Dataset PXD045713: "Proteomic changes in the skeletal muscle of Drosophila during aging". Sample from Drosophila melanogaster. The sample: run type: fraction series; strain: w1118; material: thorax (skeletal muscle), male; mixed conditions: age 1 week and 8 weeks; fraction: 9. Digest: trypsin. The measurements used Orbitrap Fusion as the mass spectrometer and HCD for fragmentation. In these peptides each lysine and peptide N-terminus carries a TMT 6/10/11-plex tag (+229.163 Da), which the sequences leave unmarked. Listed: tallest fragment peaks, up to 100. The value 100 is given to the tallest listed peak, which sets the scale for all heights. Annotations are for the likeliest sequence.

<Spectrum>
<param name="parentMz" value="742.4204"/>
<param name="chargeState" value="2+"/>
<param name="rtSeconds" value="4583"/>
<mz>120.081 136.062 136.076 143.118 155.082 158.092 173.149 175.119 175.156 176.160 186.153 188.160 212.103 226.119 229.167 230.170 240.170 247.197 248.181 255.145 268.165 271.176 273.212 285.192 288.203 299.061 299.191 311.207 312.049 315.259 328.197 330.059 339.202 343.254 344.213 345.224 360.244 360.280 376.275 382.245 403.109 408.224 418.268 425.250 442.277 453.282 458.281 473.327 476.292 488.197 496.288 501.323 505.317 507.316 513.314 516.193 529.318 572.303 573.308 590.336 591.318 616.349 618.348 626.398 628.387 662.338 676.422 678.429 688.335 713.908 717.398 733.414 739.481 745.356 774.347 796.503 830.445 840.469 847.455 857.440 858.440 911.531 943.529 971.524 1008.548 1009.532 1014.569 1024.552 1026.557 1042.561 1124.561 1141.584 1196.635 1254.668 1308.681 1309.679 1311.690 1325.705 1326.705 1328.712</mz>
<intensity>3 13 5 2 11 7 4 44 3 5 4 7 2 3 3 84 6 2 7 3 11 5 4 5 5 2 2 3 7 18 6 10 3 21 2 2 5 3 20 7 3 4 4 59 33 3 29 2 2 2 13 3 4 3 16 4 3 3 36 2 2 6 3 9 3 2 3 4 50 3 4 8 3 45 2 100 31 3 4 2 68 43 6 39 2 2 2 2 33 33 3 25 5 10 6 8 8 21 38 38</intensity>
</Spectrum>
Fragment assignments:
y1 175.119
y2 288.203
y3 345.224
y4 442.277
y5 513.314
y6 626.398
y7 739.481
y8 796.503
y9 911.531
y10 1026.557
y11 1141.584
b1 343.254
b2 458.281
b3 573.308
b4 688.335
b5 745.356
b6 858.440
b7 971.524
b8 1042.561
b10 1196.635
y1-NH3 158.092
y2-NH3 271.176
y3-NH3 328.197
y4-NH3 425.250
y5-NH3 496.288
y10-H2O 1008.548
y10-NH3 1009.532
y11-NH3 1124.561
b8-H2O 1024.552
a1 315.259
a6 830.445
a7 943.529
a8 1014.569
parent-H2O^2 733.414
internal PG 155.082
internal APG 226.119
internal PGI 268.165
internal IAPG 339.202
internal DDDG 403.109
cleaved tag 230.170
Candidate: LDDDGIIAPGIR
ID confidence: 99%
Elemental formula: C62[13C]4H111N16[15N]O21 | Precursor mass error: +1.2 ppm | Explained intensity: 72% | Protein: DNA-directed RNA polymerase II subunit RPB2 (Polr2B, P08266) | Protein's organism: Drosophila melanogaster | Order not fixed by the main ion series: none